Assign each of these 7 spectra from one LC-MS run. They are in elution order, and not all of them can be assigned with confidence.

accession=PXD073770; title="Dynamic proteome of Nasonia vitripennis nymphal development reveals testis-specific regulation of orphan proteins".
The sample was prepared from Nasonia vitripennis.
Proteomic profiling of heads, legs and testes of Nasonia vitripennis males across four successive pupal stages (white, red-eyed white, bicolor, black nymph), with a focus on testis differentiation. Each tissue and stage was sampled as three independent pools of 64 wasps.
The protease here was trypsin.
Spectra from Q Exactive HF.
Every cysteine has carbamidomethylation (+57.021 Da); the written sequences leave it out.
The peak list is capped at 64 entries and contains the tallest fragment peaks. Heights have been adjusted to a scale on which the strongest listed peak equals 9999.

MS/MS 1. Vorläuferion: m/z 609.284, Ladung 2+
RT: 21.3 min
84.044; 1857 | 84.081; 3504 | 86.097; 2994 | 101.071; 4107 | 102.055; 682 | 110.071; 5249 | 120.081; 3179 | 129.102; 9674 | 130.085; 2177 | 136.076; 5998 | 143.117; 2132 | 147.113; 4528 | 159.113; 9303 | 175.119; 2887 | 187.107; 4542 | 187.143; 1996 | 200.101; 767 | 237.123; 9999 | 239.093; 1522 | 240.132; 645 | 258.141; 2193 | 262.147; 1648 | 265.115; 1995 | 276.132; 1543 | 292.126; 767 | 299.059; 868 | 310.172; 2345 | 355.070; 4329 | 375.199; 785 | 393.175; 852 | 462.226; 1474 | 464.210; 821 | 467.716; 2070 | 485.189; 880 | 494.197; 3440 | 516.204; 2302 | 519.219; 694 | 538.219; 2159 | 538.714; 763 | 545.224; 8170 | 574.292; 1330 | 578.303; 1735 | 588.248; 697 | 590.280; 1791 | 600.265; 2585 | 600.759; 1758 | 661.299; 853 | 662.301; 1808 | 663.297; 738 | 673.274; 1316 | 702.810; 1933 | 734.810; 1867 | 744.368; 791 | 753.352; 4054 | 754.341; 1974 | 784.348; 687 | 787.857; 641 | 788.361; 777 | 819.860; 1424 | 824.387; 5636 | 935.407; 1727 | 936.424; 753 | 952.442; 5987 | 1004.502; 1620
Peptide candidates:
1. TYQAYQAESR with an M+1 precursor (0.99)
Backbone bonds with an ion: 7 of 9
Fragment matches: 84.044 is Imm-E-H2O; 101.071 is Imm-Q; 102.055 is Imm-E; 136.076 is Imm-Y; 175.119 is y1+; 237.123 is a2+; 262.147 is y2+; 265.115 is b2+; 393.175 is b3+; 462.226 is y4+; 464.210 is b4+; 467.716 is y8-H2O++; 590.280 is y5+; 600.265 is parent-NH3++; 753.352 is y6+; 824.387 is y7+; 935.407 is y8-NH3+; 952.442 is y8+

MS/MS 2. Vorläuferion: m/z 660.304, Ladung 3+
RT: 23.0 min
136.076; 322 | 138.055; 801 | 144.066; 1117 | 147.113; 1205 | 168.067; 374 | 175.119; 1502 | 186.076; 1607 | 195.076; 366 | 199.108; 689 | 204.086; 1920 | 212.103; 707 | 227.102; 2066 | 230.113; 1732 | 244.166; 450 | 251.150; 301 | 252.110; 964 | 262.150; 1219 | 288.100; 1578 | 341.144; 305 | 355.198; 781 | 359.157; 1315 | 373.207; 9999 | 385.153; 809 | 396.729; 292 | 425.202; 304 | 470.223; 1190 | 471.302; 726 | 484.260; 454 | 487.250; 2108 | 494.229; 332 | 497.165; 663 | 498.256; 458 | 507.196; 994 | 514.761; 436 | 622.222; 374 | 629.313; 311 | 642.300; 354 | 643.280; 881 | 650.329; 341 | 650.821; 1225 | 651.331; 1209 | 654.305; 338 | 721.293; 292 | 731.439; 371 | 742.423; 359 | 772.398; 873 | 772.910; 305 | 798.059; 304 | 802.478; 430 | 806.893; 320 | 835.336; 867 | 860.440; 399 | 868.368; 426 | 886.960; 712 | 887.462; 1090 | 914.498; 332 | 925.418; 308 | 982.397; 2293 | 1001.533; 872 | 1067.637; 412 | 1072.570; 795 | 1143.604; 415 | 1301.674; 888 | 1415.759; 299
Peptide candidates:
1. KINKCDHVFNVDCGDR with an M+2 precursor (0.85)
2. something else (0.15)
Backbone bonds with an ion: 7 of 15
Protein match: Chitin-binding type-2 domain-containing protein (A0A7M6W8F9)
Protein's organism: Nasonia vitripennis
Fragment matches: 175.119 is y1+; 498.256 is b8++; 507.196 is y4+; 622.222 is y5+; 721.293 is y6+; 835.336 is y7+; 868.368 is y14++; 982.397 is y8+

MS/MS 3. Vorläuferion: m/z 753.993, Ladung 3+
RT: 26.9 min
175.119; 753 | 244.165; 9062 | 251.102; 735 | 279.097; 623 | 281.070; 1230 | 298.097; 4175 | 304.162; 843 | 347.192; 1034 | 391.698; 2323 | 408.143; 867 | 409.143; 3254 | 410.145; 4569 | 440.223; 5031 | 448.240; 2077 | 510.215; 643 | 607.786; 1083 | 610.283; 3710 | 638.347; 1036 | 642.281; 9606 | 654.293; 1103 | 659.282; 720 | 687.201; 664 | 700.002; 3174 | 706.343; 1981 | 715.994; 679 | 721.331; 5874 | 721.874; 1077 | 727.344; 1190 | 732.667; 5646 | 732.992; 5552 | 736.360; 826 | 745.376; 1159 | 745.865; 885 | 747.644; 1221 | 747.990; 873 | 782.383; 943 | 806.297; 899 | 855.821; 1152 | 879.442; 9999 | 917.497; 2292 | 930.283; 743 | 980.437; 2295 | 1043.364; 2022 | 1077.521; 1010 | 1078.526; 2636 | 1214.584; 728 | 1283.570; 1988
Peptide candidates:
1. CHNCDENIHCGDVVVTAEK with an M+3 precursor (0.99)
Backbone bonds with an ion: 10 of 18
Protein match: Testin (100120273, A0A7M7HA25)
Protein's organism: Nasonia vitripennis
Fragment matches: 298.097 is b2+; 347.192 is y3+; 448.240 is y4+; 607.786 is y11++; 687.201 is b5+; 806.297 is b13++; 855.821 is b14++; 917.497 is y9+; 930.283 is b7+; 980.437 is y17++; 1043.364 is b8+; 1077.521 is y10+; 1078.526 is y10+ isotope; 1214.584 is y11+

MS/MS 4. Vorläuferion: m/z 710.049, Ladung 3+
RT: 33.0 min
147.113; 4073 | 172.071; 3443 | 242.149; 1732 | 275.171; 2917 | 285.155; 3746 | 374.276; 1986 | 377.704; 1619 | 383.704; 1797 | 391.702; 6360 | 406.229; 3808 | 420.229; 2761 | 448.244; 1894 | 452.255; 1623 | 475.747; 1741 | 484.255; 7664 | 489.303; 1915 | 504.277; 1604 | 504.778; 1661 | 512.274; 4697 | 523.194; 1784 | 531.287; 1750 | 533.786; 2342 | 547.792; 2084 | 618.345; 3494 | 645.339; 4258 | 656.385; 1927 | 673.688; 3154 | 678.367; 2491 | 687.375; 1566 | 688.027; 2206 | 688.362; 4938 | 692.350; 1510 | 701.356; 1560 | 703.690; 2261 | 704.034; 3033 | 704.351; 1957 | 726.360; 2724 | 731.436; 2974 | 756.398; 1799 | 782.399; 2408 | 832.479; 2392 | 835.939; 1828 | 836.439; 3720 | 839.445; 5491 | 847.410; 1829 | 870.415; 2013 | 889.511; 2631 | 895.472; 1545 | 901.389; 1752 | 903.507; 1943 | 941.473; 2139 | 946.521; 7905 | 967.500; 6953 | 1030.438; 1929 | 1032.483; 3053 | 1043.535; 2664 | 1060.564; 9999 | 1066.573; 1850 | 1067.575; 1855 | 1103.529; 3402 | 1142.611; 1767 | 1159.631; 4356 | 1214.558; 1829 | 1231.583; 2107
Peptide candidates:
1. KAHIM(ox)EIQVNGGTIEDKVK with an M+2 precursor (0.99)
Backbone bonds with an ion: 12 of 18
Protein match: 60S ribosomal protein L3 (A0A7M7HF12)
Protein's organism: Nasonia vitripennis
Fragment matches: 147.113 is y1+; 172.071 is int. NG; 242.149 is int. IQ; 374.276 is y3+; 420.229 is b7++; 475.747 is b8-NH3++; 484.255 is b8++; 489.303 is y4+; 533.786 is b9++; 618.345 is y5+; 726.360 is b6+; 731.436 is y6+; 832.479 is y7+; 839.445 is b7+; 895.472 is y16++; 903.507 is b8-CH4SO+; 946.521 is y9+; 967.500 is b8+; 1043.535 is y10-NH3+; 1060.564 is y10+; 1066.573 is b9+; 1067.575 is b9+ isotope; 1142.611 is y11-NH3+; 1159.631 is y11+

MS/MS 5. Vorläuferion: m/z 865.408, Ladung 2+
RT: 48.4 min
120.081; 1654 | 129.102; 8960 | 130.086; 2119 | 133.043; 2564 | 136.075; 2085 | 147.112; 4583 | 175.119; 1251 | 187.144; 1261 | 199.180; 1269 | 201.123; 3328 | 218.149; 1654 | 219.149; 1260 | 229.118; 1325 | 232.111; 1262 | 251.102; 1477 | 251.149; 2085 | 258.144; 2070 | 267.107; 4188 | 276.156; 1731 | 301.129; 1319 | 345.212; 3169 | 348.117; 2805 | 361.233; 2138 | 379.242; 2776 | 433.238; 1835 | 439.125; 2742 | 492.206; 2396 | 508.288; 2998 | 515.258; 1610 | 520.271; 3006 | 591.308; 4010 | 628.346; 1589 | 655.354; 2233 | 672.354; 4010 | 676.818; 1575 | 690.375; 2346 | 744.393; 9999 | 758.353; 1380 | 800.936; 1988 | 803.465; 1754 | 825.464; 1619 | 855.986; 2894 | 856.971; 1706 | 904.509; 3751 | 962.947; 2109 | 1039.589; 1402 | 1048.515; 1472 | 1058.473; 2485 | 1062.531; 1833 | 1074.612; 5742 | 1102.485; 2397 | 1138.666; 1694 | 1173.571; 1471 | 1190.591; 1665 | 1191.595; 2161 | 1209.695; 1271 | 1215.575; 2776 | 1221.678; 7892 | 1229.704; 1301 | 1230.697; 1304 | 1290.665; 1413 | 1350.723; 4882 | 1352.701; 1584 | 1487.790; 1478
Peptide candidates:
1. TIYHLDAEDPDAIEK (0.90)
Backbone bonds with an ion: 7 of 14
Protein match: RNA helicase (100113886, A0A7M7H5A1)
Protein's organism: Nasonia vitripennis
Fragment matches: 129.102 is y1-H2O+; 130.086 is y1-NH3+; 136.075 is Imm-Y; 147.112 is y1+; 187.144 is a2+; 258.144 is y2-H2O+; 276.156 is y2+; 515.258 is b4+; 628.346 is b5+; 672.354 is y6+; 676.818 is y12++; 758.353 is y13++; 1058.473 is b9+; 1102.485 is y10+; 1215.575 is y11+

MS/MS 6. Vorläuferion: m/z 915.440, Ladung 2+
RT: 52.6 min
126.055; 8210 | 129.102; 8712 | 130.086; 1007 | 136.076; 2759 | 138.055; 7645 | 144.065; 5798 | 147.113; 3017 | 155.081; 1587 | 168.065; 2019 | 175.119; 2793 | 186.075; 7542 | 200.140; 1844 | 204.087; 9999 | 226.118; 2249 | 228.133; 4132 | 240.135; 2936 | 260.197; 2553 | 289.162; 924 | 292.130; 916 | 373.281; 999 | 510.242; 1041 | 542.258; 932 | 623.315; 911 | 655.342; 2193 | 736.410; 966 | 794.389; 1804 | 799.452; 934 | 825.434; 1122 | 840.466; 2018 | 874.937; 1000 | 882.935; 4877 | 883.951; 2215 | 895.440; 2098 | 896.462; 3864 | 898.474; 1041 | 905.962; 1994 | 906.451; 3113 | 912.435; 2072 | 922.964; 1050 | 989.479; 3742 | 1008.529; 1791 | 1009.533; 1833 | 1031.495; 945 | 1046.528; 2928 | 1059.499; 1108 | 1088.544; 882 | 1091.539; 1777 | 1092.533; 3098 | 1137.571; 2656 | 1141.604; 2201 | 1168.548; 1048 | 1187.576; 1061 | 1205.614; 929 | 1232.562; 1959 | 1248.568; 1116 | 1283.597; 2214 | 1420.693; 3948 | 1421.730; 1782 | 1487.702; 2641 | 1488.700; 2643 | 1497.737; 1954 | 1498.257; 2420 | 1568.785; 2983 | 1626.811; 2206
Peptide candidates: no reliable match

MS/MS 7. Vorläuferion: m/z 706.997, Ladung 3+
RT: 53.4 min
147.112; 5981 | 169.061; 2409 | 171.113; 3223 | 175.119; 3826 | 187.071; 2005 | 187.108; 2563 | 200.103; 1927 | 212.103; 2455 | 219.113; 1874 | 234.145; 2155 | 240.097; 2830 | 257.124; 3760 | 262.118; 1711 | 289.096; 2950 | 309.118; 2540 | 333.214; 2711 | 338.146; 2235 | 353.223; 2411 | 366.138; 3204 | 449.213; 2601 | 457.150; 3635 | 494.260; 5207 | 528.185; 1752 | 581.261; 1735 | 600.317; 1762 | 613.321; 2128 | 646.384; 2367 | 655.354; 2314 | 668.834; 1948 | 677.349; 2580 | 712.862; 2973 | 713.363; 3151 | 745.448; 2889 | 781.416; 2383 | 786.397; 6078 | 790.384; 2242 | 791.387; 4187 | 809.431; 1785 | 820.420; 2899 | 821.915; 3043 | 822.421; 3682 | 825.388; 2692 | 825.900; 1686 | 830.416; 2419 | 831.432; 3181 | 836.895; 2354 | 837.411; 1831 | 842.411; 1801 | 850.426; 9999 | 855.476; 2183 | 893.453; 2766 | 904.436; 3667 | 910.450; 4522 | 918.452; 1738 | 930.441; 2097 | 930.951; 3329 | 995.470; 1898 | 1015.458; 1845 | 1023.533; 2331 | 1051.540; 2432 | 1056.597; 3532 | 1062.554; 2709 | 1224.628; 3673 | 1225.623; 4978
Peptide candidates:
1. EGACGAFAQYNKDQLMSVK with an M+2 precursor (0.99)
Backbone bonds with an ion: 12 of 18
Protein match: F-actin-capping protein subunit alpha (100123517, A0A7M7G7P7)
Protein's organism: Nasonia vitripennis
Fragment matches: 147.112 is y1+; 169.061 is b2-H2O+; 187.071 is b2+; 240.097 is b3-H2O+; 289.096 is int. GAC; 333.214 is y3+; 457.150 is b5-H2O+; 528.185 is b6-H2O+; 613.321 is y10++; 668.834 is y11-NH3++; 677.349 is y11++; 712.862 is y12++; 713.363 is y12++ isotope; 786.397 is y13++; 820.420 is y7+; 821.915 is y14++; 822.421 is y14++ isotope; 850.426 is y15++; 930.441 is y16++; 1062.554 is y9+; 1225.623 is y10+